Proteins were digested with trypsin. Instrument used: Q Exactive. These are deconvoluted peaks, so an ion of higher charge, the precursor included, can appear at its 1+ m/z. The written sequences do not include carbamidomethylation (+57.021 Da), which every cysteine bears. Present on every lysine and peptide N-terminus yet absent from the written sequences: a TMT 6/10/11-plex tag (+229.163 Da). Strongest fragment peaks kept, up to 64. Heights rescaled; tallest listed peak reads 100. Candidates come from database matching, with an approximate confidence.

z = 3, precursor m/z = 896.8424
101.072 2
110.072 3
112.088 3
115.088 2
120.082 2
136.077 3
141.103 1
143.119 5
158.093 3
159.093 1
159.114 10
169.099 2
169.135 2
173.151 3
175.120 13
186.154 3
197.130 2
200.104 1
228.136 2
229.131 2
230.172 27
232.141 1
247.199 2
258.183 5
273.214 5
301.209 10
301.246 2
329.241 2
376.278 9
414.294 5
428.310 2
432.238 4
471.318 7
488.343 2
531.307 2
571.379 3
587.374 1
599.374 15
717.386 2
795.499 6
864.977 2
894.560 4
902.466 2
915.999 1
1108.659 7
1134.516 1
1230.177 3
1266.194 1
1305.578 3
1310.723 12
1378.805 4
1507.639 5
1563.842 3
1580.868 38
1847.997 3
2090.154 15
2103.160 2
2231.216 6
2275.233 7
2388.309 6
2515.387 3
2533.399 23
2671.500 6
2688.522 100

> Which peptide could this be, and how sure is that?
ALGQPVVVDNRPGGNGSIAAQLVAR (confidence 99%)

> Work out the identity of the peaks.
175.12 y1, 1310.72 y14, 1580.87 y16, 2090.15 y21, 2275.23 y23, 2388.31 y24, 301.21 b1, 414.29 b2, 471.32 b3, 599.37 b4, 795.50 b6, 894.56 b7, 1108.66 b9, 1378.81 b11, 1848.00 b17, 2103.16 b20, 2231.22 b21, 158.09 y1-17, 229.13 y2-17, 1563.84 y16-17, 273.21 a1, 571.38 a4, 2688.52 precursor, 101.07 Imm-Q, 112.09 Imm-R-17, 230.17 whole tag

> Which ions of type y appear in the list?
y1, y14, y16, y21, y23 and y24.

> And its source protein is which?
Probable extra-cytoplasmic solute receptor (H16_A2384, Q0K942), residues 72 to 96.